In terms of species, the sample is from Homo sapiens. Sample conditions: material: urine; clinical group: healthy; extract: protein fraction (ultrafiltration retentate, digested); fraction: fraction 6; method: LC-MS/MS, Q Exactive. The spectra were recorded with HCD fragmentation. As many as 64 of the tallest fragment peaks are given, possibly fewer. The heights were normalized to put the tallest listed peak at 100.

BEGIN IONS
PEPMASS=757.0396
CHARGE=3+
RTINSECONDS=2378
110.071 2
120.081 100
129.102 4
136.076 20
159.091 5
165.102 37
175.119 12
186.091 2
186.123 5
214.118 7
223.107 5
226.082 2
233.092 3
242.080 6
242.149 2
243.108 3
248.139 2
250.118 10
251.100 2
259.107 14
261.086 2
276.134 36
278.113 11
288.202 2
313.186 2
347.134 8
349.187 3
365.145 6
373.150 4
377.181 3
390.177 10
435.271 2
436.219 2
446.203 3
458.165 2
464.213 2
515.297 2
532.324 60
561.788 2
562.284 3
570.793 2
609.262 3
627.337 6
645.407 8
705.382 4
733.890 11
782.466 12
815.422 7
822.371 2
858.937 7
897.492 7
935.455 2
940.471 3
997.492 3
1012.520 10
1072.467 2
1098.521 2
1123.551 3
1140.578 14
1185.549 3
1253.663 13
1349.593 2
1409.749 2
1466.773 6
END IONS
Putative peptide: FQNYSYGGVIQDDHIPFLR
Confidence: 0.99
Elemental formula: C105H149N27O30
Order not shown by the fragments: F1-Q2, G8-V9
Fragment annotation: 120.081 (F immonium) | 532.324 (y4) | 276.134 (b2) | 136.076 (Y immonium) | 259.107 (b2-NH3) | 1140.578 (y9) | 1253.663 (y10) | 175.119 (y1) | 782.466 (y6) | 278.113 (internal NY) | 733.890 (y13^2) | 390.177 (b3) | 1012.520 (y8) | 250.118 (internal NY-CO) | 645.407 (y5) | 347.134 (internal NYS-H2O) | 858.937 (y15^2) | 214.118 (internal GGV) | 897.492 (y7) | 815.422 (y14^2) | 1466.773 (y13) | 627.337 (y10^2) | 365.145 (internal NYS) | 373.150 (b3-NH3) | 705.382 (y12^2) | 243.108 (internal QN) | 997.492 (y17^2) | 940.471 (y16^2) | 1123.551 (y9-NH3) | 377.181 (internal YGGV) | 562.284 (y9-NH3^2) | 110.071 (H immonium) | 515.297 (y4-NH3) | 248.139 (a2) | 435.271 (y3) | 1409.749 (y12) | 570.793 (y9^2) | 288.202 (y2) | 242.149 (internal IQ) | 561.788 (y9-H2O^2)